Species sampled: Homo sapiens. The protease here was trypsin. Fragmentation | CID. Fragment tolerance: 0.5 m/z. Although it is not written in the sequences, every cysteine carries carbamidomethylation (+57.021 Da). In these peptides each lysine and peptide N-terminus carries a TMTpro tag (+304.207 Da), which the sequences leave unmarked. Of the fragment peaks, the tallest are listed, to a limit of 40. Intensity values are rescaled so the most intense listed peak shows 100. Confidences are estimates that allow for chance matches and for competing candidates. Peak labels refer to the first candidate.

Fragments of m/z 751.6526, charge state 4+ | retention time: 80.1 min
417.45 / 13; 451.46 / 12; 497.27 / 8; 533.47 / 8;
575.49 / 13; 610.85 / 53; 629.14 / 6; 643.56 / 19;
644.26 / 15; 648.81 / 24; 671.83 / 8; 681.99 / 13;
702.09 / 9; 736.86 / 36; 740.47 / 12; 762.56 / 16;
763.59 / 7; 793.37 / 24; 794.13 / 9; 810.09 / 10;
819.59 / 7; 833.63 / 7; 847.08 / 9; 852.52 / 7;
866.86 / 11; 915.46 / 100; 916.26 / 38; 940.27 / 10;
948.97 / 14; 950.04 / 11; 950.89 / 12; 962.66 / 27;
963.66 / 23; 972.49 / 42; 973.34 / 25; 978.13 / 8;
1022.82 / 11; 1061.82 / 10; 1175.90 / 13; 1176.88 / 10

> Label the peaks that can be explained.
451.46 (y_1), 497.27 (y_6++), 533.47 (b_2), 643.56 (y_8++), 648.81 (y_13+++), 671.83 (b_15+++), 736.86 (y_9++), 762.56 (b_5), 763.59 (b_5 iso1), 793.37 (y_10++), 833.63 (b_6), 866.86 (y_11++), 915.46 (y_12++), 962.66 (b_7), 972.49 (y_13++), 1061.82 (b_8), 1175.90 (b_9), 1176.88 (b_9 iso1)

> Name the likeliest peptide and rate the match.
1. DLGGDAEVNPFLWHRPSEEVK, probability 99%

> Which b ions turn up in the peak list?
b2, b5, b6, b7, b8, b9 and b15.

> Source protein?
ATP-binding cassette sub-family G member 1 (ABCG1, P45844), residues 356 to 376.